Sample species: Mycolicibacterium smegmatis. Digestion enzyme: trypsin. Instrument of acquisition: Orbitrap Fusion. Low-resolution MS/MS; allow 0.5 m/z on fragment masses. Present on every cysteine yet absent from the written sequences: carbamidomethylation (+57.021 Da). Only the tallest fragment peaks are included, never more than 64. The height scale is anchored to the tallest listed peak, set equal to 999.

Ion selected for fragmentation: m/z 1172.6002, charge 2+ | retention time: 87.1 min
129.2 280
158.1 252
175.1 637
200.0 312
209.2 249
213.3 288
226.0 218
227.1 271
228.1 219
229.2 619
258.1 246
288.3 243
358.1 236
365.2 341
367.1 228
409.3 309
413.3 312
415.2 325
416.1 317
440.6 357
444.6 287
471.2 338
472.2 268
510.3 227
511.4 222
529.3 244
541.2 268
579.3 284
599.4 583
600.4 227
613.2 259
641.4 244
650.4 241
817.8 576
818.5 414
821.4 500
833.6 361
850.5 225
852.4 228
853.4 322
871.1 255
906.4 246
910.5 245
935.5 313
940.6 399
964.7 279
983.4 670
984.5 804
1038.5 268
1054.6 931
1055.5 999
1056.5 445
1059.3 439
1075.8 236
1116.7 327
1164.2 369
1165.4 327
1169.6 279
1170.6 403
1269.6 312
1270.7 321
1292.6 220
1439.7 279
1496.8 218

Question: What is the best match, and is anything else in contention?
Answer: LDELGIAHGGIVDAPYGSGLSFR
Estimated probability: 99%
Other candidates: -

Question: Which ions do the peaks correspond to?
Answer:
- 1054.6: y10+
- 983.4: y9+
- 175.1: y1+
- 229.2: b2+
- 471.2: b4+
- 935.5: a10+
- 409.3: y3+
- 579.3: y5+
- 1169.6: y11+
- 613.2: a6+
- 158.1: y1-NH3+
- 906.4: b9+
- 641.4: b6+
- 358.1: b3+
- 852.4: y17++
- 510.3: b5-H2O+

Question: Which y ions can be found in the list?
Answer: y1, y3, y5, y9, y10, y11 and y17.

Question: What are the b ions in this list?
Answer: b2, b3, b4, b6 and b9.

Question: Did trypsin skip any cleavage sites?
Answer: Zero.

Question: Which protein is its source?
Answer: Glyoxalase/bleomycin resistance protein/dioxygenase (MSMEG_4313, A0R0A1), residues 103 to 125 (shared; other genes: 1).